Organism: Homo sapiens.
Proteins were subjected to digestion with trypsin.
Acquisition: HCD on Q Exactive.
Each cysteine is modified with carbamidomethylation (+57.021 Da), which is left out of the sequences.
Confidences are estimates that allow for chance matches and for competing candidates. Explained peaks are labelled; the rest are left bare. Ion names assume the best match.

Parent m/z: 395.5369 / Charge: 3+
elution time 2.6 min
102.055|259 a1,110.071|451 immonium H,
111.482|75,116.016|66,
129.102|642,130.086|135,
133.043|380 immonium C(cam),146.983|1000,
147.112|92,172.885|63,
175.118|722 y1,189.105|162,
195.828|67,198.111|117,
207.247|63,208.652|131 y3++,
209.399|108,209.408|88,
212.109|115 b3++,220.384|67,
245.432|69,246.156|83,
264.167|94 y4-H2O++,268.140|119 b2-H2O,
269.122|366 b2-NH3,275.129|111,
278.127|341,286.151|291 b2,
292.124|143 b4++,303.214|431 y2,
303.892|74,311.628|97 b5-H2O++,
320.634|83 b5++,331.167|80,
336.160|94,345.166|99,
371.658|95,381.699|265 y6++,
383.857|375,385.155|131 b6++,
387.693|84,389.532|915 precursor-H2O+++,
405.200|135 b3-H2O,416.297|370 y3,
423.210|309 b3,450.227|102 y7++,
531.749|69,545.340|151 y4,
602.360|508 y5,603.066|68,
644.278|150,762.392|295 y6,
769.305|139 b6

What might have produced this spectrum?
{"ERHCGELKR": 0.99}